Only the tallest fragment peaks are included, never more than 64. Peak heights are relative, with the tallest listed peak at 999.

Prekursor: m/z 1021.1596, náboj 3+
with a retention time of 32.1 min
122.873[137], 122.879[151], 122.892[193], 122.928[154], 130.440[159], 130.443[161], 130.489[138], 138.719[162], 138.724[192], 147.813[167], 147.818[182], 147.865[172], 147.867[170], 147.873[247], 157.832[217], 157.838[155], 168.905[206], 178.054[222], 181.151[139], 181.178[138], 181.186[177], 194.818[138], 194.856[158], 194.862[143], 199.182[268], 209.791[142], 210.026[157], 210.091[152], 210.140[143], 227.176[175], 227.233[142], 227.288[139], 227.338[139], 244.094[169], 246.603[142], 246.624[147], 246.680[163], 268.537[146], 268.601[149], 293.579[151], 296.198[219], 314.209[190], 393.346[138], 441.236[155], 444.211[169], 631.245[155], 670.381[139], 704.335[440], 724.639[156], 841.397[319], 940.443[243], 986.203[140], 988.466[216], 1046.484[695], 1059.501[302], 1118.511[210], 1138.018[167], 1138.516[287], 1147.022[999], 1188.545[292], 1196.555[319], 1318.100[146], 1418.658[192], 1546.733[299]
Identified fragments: 199.182 [a2], 227.176 [b2], 244.094 [int. NE], 296.198 [b3-H2O], 314.209 [b3], 444.211 [int. SLNE], 670.381 [b6], 704.335 [y6], 841.397 [y7], 940.443 [y16++], 988.466 [y8], 1046.484 [y18++], 1059.501 [y9], 1118.511 [y20++], 1138.018 [y21-H2O++], 1138.516 [y21-NH3++], 1147.022 [y21++], 1188.545 [y10], 1196.555 [y22++], 1318.100 [y24++], 1546.733 [y14]
Likeliest peptide: LISLNEVGGSPDWFGTSIEAFHGQNTER
Probability correct: 99%
Alternative assignments: n/a
Monoisotopic mass: 3060.4577 Da
Backbone bonds with an ion: 14 of 27
Protein's organism: Kuenenia stuttgartiensis
Neutral mass: 3060.457 Da

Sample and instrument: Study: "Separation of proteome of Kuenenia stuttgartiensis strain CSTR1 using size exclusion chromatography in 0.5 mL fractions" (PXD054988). The specimen is from Candidatus Kuenenia stuttgartensis. French press lysis, SEC (Superdex 200, 100 mM ammonium bicarbonate), GAPDH internal standard, DTT/IAA, trypsin digestion, C18 desalting, nano-LC-MS/MS on Orbitrap Fusion, 60 min gradient. The protein sample was treated with trypsin for digestion. Spectra were acquired by HCD fragmentation; the instrument was Orbitrap Fusion.